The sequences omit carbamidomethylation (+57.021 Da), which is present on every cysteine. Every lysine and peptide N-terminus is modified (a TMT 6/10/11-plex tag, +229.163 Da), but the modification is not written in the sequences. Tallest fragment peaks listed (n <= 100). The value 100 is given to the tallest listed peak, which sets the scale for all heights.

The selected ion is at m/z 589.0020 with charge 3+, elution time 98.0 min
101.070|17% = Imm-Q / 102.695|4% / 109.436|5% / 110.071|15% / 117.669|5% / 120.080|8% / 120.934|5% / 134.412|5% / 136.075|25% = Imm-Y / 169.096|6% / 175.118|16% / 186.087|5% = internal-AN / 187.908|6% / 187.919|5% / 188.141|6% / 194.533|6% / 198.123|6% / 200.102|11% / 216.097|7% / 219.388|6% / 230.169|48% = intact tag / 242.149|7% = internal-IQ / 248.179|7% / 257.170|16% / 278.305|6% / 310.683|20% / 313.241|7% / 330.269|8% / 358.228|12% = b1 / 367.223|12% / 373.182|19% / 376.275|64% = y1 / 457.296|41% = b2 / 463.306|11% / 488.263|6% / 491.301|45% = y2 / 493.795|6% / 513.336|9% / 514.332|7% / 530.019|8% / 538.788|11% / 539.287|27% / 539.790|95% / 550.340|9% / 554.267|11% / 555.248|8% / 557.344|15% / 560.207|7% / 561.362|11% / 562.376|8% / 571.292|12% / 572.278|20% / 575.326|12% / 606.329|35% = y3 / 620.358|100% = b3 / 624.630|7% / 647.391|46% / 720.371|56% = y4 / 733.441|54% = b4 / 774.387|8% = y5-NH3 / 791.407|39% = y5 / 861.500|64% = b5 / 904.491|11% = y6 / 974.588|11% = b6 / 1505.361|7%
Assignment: QVYIQLANDDK
Probability correct: 99%
Mods: only the fixed ones | Formula: C73[13C]8H131N17[15N]2O24 | Calculated monoisotopic mass: 1763.9823 Da | Precursor error: +1.0 ppm | Bond coverage: 10 of 10 | Precursor neutral mass: 1763.984 Da | Residues whose order the peaks leave open: none

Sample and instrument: This sample is of Felis catus origin. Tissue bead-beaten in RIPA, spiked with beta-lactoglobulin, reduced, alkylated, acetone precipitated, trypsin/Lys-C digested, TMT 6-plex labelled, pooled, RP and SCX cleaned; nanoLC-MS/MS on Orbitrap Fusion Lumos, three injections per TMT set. Experimental condition: material: kidney cortex. Peptides were generated by digestion with trypsin. These spectra were measured on Orbitrap Fusion Lumos.